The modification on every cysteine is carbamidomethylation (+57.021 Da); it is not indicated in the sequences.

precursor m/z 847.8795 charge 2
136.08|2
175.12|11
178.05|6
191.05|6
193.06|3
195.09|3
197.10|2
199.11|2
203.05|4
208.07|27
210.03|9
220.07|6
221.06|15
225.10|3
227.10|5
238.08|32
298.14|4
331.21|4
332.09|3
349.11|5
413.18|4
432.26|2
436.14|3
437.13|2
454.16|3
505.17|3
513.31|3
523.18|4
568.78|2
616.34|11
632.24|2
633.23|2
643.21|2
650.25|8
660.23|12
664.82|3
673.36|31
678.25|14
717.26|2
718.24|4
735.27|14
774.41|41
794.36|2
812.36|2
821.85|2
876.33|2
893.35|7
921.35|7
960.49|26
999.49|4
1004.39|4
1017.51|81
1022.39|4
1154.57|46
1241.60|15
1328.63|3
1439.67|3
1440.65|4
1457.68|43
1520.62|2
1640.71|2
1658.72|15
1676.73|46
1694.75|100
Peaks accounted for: none
Candidates: unidentified
Neutral mass: 1693.744 Da

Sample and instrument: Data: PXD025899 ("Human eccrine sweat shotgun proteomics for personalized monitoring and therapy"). Sample source (organism): Homo sapiens. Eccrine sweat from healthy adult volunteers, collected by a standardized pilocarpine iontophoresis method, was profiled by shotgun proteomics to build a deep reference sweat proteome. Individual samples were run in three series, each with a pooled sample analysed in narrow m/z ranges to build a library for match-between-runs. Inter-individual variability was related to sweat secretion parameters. Experimental condition: material: eccrine sweat; clinical group: healthy. The proteins had been digested by trypsin. Source instrument: Q Exactive Plus. Multiply charged fragments may be listed at their singly charged m/z, since the data were charge-deconvoluted.